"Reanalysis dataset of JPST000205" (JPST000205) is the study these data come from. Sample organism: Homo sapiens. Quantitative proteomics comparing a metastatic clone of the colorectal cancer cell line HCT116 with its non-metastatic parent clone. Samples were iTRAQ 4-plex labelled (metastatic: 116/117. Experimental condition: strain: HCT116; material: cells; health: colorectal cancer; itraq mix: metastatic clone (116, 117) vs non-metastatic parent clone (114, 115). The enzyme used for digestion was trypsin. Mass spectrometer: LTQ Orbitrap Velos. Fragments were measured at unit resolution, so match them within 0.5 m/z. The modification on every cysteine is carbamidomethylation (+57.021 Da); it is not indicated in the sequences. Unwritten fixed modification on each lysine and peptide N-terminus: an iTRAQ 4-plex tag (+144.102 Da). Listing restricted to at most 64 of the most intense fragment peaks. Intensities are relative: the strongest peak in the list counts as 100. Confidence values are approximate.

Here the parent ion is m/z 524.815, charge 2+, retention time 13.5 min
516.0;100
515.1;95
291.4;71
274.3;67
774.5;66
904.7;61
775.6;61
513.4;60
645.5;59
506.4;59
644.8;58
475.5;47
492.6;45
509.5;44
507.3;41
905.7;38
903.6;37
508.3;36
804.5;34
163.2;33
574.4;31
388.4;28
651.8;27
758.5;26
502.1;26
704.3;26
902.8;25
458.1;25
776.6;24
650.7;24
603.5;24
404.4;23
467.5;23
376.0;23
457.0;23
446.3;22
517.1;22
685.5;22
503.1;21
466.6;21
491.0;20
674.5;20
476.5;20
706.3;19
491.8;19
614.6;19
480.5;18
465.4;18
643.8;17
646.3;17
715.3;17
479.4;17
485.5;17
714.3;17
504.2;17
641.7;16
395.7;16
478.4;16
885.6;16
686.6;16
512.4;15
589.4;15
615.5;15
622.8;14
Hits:
- ETAQALK, 80%
- ETAQAIK, 15%
Mass alone cannot separate the I and L versions.
Peaks accounted for, taking the likeliest candidate:
274.3	b1
291.4	y1
388.4	y6(2+)
404.4	y2
446.3	b3
475.5	y3
476.5	y3 M+1
516.0	precursor-H2O(2+)
574.4	b4
603.5	y4
645.5	b5
674.5	y5
758.5	b6
775.6	y6
776.6	y6 M+1